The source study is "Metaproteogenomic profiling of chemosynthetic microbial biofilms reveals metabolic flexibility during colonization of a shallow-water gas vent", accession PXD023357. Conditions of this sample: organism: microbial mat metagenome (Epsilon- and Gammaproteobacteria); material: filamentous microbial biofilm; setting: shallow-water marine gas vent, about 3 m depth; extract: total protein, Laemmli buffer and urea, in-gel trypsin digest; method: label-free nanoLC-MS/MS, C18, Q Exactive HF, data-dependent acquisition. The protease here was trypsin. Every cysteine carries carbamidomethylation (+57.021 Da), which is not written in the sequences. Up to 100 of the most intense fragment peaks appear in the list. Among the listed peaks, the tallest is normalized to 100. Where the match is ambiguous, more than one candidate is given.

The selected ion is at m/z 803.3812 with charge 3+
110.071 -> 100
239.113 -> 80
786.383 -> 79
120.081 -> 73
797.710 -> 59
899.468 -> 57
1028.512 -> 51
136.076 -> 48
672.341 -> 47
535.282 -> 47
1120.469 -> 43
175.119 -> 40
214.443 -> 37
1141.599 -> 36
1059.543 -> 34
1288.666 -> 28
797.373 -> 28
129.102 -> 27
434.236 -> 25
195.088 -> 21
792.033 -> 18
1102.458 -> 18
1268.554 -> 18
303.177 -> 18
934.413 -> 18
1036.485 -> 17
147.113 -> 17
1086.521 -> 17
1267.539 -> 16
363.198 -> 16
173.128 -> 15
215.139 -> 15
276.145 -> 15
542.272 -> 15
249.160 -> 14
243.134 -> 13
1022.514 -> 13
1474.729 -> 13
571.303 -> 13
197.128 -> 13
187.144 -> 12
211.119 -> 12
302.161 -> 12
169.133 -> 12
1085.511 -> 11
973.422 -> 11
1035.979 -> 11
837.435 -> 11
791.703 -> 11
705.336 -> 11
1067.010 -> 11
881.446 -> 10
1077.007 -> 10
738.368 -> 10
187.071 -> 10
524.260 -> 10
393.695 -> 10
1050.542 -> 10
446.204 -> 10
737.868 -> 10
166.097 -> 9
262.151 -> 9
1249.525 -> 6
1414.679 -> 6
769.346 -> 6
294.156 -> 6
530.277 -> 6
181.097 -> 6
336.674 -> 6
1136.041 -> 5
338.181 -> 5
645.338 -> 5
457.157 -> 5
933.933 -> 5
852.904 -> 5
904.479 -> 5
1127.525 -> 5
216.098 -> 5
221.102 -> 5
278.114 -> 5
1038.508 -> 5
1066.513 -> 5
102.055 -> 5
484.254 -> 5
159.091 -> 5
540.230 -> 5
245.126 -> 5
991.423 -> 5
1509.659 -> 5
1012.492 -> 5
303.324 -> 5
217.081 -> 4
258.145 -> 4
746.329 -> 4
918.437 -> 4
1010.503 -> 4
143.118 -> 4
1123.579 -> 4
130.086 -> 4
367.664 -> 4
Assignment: HTVGFYNDGEFLELNHTATSR
Match probability: 50%
Could also be: HTVGFYNDGEFIELNHTATSR, 50%
Leucine and isoleucine cannot be told apart here.
Peak annotations (best match): y1+ = 175.119 | y2+ = 262.151 | y3+ = 363.198 | y4+ = 434.236 | y5+ = 535.282 | y6+ = 672.341 | y6++ = 336.674 | y7+ = 786.383 | y7++ = 393.695 | y8+ = 899.468 | y9+ = 1028.512 | y10+ = 1141.599 | y10++ = 571.303 | y11+ = 1288.666 | y13+ = 1474.729 | y13++ = 737.868 | y16++ = 933.933 | y18++ = 1035.979 | y19++ = 1085.511 | y20++ = 1136.041 | b2+ = 239.113 | b3+ = 338.181 | b5+ = 542.272 | b6+ = 705.336 | b8+ = 934.413 | b9+ = 991.423 | b10+ = 1120.469 | b11+ = 1267.539 | b13+ = 1509.659 | y2-NH3+ = 245.126 | y9-H2O+ = 1010.503 | y10-H2O+ = 1123.579 | y19-NH3++ = 1077.007 | y20-NH3++ = 1127.525 | b2-H2O+ = 221.102 | b5-H2O+ = 524.260 | b9-H2O+ = 973.422 | b10-H2O+ = 1102.458 | b11-H2O+ = 1249.525 | b13-H2O++ = 746.329 | a2+ = 211.119 | precursor-H2O+++ = 797.373 | precursor-NH3+++ = 797.710 | int GE = 187.071 | int LE-CO = 215.139 | int LE = 243.134 | int TVG = 258.145 | int YN = 278.114 | imm. E = 102.055 | imm. H = 110.071 | imm. F = 120.081 | imm. Y = 136.076 | y13++ iso1 = 738.368 | y18++ iso1 = 1036.485 | b11+ iso1 = 1268.554